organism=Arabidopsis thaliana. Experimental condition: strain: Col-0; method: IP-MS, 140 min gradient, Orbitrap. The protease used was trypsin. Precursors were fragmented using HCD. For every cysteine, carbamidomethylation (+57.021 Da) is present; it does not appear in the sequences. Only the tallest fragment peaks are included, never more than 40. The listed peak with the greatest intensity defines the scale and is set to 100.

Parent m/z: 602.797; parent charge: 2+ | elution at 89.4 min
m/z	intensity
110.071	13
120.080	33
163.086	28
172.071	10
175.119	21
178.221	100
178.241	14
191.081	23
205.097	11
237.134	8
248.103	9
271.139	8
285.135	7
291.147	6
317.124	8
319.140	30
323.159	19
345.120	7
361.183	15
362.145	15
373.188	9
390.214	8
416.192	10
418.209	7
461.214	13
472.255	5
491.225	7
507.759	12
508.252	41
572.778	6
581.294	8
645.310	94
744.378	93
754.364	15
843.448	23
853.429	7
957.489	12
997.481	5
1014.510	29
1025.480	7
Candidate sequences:
1. (carb)-FGNVVHFGER, probability 90%
Monoisotopic mass: 1203.5785 Da; Explained intensity: 70%; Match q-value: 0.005; Precursor neutral mass: 1203.579 Da
Interpreted peaks:
110.071	13	imm H
120.080	33	imm F
163.086	28	a1
172.071	10	internal-GN
175.119	21	y1
178.221	100	?
178.241	14	?
191.081	23	b1
205.097	11	internal-FG
237.134	8	internal-VH
248.103	9	b2
271.139	8	internal-GNV
285.135	7	internal-HF
291.147	6	?
317.124	8	?
319.140	30	?
323.159	19	y5(2+)
345.120	7	b3-NH3
361.183	15	y3
362.145	15	b3
373.188	9	?
390.214	8	?
416.192	10	?
418.209	7	?
461.214	13	b4
472.255	5	?
491.225	7	y4-NH3
507.759	12	y9(2+)
508.252	41	y4
572.778	6	?
581.294	8	?
645.310	94	y5
744.378	93	y6
754.364	15	?
843.448	23	y7
853.429	7	?
957.489	12	y8
997.481	5	y9-NH3
1014.510	29	y9
1025.480	7	?